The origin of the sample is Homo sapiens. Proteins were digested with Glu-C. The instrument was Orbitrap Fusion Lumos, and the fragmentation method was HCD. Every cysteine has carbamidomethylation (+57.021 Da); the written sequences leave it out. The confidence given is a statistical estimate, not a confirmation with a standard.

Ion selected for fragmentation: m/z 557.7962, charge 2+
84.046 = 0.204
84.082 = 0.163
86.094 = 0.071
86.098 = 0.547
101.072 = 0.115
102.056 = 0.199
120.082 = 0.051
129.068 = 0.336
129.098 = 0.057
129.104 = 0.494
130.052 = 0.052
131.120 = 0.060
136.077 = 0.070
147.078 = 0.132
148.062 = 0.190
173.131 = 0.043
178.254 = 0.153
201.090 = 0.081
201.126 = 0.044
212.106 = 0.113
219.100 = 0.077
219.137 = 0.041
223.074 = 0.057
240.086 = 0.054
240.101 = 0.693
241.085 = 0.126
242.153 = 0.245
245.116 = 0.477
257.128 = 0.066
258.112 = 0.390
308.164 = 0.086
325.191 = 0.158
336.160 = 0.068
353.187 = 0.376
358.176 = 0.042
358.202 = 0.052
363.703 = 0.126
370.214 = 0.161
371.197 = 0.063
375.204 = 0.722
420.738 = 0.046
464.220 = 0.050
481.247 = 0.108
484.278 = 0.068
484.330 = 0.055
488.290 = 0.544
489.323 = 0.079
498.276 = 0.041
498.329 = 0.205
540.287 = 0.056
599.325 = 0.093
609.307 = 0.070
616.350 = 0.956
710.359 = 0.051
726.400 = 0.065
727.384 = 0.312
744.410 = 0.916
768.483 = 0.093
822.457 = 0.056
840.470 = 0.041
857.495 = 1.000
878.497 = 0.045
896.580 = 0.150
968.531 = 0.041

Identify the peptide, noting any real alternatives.
EQLQQIRAE (confident)

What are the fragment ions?
* 84.046 = Imm-E-H2O
* 86.098 = Imm-L/I
* 101.072 = Imm-Q
* 102.056 = a1+
* 130.052 = y1-H2O+
* 148.062 = y1+
* 201.090 = y2-H2O+
* 219.100 = y2+
* 240.101 = b2-H2O+
* 241.085 = b2-NH3+
* 242.153 = internal-QL
* 257.128 = internal-QQ
* 258.112 = b2+
* 353.187 = b3-H2O+
* 358.176 = y3-NH3+
* 363.703 = y6-H2O++
* 370.214 = internal-QLQ
* 371.197 = b3+
* 375.204 = y3+
* 420.738 = y7-NH3++
* 481.247 = b4-H2O+
* 484.278 = b8++
* 488.290 = y4+
* 498.276 = internal-QLQQ
* 599.325 = y5-NH3+
* 609.307 = b5-H2O+
* 616.350 = y5+
* 726.400 = y6-H2O+
* 727.384 = y6-NH3+
* 744.410 = y6+
* 840.470 = y7-NH3+
* 857.495 = y7+
* 878.497 = b7-H2O+
* 968.531 = y8-NH3+